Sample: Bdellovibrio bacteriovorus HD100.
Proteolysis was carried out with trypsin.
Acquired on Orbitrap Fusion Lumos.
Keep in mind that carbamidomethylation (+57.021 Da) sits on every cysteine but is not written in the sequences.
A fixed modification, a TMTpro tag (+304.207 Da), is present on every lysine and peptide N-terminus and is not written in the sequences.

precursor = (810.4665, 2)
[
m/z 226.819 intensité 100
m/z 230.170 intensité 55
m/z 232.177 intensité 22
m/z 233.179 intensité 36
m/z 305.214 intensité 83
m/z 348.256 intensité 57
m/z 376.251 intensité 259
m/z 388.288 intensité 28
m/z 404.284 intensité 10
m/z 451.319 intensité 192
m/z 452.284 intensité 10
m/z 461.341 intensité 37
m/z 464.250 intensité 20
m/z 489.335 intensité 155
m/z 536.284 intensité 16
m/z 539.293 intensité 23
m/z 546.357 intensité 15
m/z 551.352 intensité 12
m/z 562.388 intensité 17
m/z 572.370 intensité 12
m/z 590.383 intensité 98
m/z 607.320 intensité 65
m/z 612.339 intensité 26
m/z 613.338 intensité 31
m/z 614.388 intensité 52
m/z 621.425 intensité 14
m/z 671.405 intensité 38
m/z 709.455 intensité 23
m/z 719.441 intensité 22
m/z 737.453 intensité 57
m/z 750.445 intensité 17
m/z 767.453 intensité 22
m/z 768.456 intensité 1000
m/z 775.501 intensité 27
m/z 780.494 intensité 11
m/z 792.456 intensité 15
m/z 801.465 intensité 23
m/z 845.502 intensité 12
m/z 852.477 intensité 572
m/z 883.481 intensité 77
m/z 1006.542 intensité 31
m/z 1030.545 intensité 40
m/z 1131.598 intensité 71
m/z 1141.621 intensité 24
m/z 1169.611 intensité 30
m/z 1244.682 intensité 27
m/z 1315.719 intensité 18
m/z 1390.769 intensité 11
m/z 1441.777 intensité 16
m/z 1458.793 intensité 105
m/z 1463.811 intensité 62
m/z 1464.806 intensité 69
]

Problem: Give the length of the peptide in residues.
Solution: 9 residues long.

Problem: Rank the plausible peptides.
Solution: AITFDPGYK
ID confidence: almost certain

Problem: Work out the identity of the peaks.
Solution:
tag ion: 305.214
a1+: 348.256
b1+: 376.251
y1+: 451.319
a2+: 461.341
b2+: 489.335
a3+: 562.388
b3-H2O+: 572.370
b3+: 590.383
y2+: 614.388
y3+: 671.405
a4+: 709.455
b4-H2O+: 719.441
b4+: 737.453
y4-H2O+: 750.445
y4+: 768.456
precursor-H2O++: 801.465
b5+: 852.477
y5+: 883.481
b7+: 1006.542
y6+: 1030.545
y7+: 1131.598
a8+: 1141.621
b8+: 1169.611
y8+: 1244.682